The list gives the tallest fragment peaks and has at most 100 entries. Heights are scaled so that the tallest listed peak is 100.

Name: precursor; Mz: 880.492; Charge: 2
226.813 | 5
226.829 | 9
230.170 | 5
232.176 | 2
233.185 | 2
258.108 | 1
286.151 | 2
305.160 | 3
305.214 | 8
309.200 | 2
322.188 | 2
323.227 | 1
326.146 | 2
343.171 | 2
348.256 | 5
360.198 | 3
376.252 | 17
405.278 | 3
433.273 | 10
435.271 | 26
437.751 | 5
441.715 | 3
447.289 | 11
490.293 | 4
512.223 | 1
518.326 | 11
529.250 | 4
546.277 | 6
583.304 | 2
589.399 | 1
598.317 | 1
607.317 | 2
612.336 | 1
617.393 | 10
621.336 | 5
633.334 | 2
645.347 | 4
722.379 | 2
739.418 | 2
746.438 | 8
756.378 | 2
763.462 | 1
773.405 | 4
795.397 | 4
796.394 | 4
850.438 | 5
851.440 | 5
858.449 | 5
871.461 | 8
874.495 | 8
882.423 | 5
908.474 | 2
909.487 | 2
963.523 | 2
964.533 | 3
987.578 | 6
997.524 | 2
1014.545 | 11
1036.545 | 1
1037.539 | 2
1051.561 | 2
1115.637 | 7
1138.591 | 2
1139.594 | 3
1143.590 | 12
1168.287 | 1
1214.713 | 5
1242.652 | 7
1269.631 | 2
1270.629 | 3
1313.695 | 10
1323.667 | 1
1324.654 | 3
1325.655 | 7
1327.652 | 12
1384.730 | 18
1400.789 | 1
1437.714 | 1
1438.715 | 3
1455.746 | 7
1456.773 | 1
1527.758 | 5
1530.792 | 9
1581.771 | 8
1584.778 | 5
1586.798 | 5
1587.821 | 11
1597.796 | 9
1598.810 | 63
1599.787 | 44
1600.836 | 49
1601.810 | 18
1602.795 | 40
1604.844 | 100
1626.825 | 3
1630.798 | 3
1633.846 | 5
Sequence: (tmtpro)-AAAVEQLQVWGQR - 99%
Mods: a TMTpro tag on the N-terminus | Chemical formula: C72[13C]7H127N21[15N]2O22 | Theoretical neutral mass: 1758.9702 Da | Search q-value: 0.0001 | Measured neutral mass: 1758.969 Da
Fragment matches: y2-NH3 286.151 | tag ion 305.214 | y3-NH3 343.171 | a1 348.256 | y3 360.198 | b1 376.252 | b2 447.289 | b3 518.326 | y4-NH3 529.250 | y4 546.277 | a4 589.399 | b4 617.393 | y5 645.347 | b5 746.438 | y6-NH3 756.378 | y6 773.405 | b6 874.495 | b7 987.578 | y8-NH3 997.524 | y8 1014.545 | b8 1115.637 | y9 1143.590 | b9 1214.713 | y10 1242.652 | y11 1313.695 | y12 1384.730 | b10 1400.789
Likely also present: (tmtpro)-QGMTQISTGDLFR [z=2] - y2 322.188 | y3 435.271 | b2 490.293 | y5 607.317 | b3 621.336 | b4 722.379 | y7 795.397 | b5 850.438 | b6 963.523 | y9 1036.545 | y12 1325.655

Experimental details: Enzymatic digestion was performed using trypsin. Measurements were performed with Orbitrap Fusion Lumos as the instrument.